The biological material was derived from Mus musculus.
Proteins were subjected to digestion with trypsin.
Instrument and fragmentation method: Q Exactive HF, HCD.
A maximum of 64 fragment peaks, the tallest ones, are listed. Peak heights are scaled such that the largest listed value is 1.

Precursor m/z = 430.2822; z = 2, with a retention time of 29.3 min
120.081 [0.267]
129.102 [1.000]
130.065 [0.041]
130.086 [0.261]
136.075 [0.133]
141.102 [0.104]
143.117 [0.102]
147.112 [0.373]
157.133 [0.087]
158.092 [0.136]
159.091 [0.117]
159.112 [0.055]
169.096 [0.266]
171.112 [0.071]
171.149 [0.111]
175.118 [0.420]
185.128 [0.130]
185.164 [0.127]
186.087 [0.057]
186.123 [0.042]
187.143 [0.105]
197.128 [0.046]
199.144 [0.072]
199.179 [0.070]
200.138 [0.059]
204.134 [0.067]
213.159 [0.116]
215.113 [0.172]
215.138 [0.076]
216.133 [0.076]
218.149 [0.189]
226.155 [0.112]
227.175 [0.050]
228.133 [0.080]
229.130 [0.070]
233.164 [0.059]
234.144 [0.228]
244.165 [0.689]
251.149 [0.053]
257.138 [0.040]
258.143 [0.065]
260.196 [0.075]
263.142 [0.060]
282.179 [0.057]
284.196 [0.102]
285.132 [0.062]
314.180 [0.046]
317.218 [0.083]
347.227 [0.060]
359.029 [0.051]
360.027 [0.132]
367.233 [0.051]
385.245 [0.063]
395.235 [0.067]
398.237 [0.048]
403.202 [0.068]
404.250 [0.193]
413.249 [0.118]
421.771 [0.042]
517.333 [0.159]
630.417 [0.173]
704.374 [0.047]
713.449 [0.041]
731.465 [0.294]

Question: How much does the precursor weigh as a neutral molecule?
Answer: The calculation (m/z − 1.00728) × 2 returns 858.550 Da.

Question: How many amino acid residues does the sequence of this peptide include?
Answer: Residues: 8.

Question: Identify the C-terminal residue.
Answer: K (lysine).

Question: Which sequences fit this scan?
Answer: {"KTLLGLSK": "very high, 99%"}

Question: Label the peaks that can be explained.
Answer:
129.10 y1-H2O
147.11 y1
731.47 y7
130.09 y1-NH3
234.14 y2
404.25 y4
630.42 y6
517.33 y5
284.20 internal-LLG
216.13 y2-H2O
258.14 internal-GLS
385.25 internal-TLLG
347.23 y3
421.77 parent-NH3(2+)
713.45 b7

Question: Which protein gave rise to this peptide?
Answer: Nuclear pore complex protein Nup133 (Nup133, Q8R0G9), residues 967 to 974.

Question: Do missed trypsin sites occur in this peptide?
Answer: Cleavage did not occur after K1; the total is 1.

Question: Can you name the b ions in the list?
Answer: b7.